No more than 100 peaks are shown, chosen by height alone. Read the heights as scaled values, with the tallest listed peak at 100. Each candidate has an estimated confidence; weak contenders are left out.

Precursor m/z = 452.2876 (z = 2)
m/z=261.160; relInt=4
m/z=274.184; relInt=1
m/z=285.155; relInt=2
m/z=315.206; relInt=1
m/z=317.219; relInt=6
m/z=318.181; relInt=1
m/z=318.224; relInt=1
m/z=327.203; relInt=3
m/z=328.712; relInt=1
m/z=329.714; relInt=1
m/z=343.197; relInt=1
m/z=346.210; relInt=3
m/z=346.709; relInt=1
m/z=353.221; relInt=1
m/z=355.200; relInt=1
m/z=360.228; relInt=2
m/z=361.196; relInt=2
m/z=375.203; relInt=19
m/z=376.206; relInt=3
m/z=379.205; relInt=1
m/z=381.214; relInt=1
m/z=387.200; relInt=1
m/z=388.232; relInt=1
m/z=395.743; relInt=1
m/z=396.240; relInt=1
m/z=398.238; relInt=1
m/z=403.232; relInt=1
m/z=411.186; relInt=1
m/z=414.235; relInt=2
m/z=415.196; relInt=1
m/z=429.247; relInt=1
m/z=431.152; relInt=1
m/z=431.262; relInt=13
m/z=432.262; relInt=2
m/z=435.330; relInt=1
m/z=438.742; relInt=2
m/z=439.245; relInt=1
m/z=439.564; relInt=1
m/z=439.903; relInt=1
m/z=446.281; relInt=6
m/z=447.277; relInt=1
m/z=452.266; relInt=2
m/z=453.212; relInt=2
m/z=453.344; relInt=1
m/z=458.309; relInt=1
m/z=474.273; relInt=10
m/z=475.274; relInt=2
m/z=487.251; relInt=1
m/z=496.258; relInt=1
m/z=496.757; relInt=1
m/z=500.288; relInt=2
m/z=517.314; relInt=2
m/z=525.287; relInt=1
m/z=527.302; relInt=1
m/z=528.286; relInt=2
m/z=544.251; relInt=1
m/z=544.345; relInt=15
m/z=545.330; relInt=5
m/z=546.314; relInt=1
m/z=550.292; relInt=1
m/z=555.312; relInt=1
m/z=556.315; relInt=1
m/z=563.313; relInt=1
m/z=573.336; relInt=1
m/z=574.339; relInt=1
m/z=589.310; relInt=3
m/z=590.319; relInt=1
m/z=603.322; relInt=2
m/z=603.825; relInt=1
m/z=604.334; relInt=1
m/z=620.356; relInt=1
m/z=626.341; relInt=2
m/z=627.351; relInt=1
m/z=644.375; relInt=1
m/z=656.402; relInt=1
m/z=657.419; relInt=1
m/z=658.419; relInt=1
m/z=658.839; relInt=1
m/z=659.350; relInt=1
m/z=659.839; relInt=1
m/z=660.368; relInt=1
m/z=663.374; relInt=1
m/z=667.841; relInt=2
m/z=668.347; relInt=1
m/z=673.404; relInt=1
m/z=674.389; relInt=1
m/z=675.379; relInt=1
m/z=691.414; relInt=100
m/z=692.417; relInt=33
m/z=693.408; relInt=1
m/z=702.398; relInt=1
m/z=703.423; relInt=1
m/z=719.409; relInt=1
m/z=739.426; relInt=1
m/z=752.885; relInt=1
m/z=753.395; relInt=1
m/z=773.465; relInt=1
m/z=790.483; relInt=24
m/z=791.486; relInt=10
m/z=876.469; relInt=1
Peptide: IVFLNVAK
Reliability: 0.99
Modifications: none | Chemical formula: C44H74N10O10 | Calculated monoisotopic mass: 902.5589 Da | Error: +1.9 ppm | Taxon: Myxococcus xanthus
Ions assigned:
  261.160 internal-FL
  285.155 internal-NVA
  317.219 y3+
  318.224 y3+ iso1
  327.203 internal-LNV
  346.210 y6++
  346.709 y6++ iso1
  360.228 b3+
  375.203 internal-FLN
  376.206 internal-FLN iso1
  395.743 y7++
  398.238 internal-LNVA
  414.235 y4-NH3+
  431.262 y4+
  432.262 y4+ iso1
  474.273 internal-VFLN
  475.274 internal-VFLN iso1
  544.345 y5+
  674.389 y6-NH3+
  691.414 y6+
  692.417 y6+ iso1
  790.483 y7+
  791.486 y7+ iso1

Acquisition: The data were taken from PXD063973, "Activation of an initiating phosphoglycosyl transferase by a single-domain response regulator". The specimen is from Myxococcus xanthus DK 1622. Conditions of this sample: strain: DK1622 background; material: cells. Protein digestion was performed with trypsin. The peptide ions were fragmented by HCD; the mass spectrometer was Orbitrap Exploris 480.